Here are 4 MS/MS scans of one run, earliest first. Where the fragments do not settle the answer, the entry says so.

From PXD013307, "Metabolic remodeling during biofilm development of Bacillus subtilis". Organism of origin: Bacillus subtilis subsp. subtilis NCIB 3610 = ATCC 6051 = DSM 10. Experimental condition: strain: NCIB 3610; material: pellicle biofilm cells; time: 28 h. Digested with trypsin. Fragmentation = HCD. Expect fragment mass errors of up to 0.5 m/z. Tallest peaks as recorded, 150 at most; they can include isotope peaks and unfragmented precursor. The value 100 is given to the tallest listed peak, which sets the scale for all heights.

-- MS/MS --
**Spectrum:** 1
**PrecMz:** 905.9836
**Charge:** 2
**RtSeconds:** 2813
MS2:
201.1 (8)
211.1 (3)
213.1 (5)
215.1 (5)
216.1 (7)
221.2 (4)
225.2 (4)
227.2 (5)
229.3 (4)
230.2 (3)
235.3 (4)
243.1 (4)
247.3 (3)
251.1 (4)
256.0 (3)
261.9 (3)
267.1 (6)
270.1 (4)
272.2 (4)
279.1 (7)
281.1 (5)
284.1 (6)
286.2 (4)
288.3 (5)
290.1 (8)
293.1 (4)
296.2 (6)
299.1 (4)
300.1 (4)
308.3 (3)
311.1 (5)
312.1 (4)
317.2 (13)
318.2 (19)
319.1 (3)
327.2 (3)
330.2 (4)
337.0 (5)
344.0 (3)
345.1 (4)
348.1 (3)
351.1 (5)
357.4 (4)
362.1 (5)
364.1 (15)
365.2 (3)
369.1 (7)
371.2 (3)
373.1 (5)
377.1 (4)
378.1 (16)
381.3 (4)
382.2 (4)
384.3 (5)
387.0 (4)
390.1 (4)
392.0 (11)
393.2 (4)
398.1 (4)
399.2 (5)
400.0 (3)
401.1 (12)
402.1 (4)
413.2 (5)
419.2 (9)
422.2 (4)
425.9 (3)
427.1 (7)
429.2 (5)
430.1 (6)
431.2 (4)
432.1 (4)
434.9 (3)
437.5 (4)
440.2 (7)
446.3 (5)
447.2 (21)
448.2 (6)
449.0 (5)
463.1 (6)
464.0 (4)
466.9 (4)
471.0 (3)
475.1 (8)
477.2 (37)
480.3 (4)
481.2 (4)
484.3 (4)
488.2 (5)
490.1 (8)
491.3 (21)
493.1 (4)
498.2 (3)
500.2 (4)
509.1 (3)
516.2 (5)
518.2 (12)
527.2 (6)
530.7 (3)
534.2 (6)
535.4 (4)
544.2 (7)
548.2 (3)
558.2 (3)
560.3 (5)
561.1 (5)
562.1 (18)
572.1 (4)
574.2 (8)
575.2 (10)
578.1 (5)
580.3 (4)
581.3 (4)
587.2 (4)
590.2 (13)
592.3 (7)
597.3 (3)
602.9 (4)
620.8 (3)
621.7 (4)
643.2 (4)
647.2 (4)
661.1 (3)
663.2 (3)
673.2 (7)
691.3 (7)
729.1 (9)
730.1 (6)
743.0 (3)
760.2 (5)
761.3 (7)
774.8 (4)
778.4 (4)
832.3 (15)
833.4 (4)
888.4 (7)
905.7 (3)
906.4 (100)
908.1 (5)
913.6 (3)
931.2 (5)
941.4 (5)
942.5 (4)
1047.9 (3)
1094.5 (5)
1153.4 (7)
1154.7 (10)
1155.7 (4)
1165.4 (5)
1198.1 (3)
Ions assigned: no assignments
Candidate peptides: not identified

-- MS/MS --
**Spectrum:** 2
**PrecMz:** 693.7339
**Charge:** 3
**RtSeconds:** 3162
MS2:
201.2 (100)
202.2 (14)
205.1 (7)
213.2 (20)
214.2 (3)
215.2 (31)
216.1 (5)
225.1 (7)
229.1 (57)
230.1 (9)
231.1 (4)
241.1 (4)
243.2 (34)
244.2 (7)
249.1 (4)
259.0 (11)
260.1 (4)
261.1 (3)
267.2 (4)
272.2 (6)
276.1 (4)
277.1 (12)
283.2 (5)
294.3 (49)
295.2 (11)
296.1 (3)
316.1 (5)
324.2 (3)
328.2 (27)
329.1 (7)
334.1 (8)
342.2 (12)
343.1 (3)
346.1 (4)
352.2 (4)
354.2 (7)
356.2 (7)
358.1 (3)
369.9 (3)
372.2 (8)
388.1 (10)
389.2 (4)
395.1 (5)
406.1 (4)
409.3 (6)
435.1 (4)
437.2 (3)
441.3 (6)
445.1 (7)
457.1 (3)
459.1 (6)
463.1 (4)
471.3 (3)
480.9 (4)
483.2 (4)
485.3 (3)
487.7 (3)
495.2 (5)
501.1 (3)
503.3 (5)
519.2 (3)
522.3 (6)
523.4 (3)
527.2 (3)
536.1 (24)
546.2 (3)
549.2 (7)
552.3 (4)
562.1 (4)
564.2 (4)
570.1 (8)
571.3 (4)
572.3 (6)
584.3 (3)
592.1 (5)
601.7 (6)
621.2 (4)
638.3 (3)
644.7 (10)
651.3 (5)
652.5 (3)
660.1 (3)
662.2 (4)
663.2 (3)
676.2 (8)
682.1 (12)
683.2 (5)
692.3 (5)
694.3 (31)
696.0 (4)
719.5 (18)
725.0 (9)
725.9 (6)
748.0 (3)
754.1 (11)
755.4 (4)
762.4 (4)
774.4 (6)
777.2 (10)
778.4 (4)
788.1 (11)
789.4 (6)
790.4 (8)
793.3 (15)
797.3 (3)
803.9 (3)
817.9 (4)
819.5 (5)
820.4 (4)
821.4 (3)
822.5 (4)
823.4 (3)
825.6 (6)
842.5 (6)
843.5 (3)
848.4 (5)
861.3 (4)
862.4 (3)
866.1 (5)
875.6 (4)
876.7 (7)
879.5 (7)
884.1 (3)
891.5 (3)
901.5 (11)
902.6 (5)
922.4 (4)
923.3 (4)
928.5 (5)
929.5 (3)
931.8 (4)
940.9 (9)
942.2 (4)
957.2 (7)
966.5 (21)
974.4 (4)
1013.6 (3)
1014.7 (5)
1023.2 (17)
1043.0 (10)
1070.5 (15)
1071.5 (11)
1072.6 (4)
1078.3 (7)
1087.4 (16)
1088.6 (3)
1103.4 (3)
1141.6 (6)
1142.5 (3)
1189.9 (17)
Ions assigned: no assignments
Candidate peptides: no confident match

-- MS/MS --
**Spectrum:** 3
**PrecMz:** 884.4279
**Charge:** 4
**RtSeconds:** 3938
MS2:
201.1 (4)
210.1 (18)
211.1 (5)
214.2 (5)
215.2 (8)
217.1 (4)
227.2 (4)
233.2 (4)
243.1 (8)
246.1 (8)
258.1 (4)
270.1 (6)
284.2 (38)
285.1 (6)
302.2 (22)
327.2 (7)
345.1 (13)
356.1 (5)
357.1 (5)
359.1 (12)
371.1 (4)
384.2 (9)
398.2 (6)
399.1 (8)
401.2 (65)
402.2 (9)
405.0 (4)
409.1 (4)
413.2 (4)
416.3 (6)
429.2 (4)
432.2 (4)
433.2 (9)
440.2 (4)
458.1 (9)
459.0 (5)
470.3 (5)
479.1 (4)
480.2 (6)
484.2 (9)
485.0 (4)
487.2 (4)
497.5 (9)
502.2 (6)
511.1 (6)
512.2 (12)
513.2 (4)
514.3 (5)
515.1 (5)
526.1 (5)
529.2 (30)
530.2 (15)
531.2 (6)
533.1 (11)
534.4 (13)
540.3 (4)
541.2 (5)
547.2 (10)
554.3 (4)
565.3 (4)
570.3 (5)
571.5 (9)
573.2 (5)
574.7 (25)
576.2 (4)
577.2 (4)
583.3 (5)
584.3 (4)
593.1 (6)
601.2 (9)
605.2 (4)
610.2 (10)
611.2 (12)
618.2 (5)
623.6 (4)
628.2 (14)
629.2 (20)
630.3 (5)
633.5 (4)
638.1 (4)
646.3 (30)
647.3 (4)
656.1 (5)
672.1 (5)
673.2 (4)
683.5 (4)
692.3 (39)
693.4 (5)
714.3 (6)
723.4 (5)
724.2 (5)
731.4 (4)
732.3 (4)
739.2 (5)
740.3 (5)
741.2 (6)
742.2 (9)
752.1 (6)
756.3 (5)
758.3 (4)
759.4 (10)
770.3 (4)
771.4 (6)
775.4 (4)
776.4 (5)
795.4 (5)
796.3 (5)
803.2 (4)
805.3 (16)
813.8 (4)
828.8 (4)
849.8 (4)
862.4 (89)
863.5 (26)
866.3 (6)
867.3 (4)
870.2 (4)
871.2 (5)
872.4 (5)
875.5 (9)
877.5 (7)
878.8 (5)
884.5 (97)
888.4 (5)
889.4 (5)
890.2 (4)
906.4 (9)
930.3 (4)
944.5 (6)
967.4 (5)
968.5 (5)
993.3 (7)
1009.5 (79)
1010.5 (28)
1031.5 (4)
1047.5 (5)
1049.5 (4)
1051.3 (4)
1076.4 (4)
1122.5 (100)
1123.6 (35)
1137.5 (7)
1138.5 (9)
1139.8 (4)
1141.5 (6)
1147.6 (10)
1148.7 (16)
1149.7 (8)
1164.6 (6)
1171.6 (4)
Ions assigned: no assignments
Candidate peptides: none found

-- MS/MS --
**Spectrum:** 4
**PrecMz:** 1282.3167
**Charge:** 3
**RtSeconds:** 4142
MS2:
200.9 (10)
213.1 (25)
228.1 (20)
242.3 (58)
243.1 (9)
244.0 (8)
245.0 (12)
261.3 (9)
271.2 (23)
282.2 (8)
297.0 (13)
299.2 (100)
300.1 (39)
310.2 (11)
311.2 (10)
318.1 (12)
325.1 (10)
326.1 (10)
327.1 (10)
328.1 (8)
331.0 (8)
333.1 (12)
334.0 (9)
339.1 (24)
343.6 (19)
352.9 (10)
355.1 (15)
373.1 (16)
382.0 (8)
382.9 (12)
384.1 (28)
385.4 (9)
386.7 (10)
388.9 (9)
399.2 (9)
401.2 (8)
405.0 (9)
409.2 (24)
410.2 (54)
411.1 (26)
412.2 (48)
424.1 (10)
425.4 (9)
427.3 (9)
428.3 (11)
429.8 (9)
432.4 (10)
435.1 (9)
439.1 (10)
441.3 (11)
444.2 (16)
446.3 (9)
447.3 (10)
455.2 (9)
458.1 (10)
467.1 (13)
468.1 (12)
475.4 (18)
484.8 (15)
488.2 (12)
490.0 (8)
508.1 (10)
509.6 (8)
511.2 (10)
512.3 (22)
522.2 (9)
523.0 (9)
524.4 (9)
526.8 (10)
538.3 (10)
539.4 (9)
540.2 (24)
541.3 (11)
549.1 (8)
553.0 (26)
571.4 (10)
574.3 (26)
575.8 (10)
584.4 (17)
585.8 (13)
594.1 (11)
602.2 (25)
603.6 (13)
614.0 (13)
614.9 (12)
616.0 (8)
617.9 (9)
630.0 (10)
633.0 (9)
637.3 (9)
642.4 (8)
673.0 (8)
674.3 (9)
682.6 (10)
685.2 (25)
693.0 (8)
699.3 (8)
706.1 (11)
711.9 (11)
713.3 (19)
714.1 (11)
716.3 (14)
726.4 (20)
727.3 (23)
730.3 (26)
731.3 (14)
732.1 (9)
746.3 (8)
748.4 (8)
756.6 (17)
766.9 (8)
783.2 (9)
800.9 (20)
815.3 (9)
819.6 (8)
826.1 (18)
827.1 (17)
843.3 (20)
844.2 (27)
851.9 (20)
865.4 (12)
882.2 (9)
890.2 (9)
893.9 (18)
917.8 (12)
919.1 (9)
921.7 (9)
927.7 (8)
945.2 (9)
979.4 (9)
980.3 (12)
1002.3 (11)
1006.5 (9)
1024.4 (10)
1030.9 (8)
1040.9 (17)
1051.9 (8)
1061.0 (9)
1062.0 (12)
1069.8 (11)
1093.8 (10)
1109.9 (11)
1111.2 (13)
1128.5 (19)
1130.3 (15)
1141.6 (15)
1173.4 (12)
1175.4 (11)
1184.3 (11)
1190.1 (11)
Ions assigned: no assignments
Candidate peptides: no peptide assigned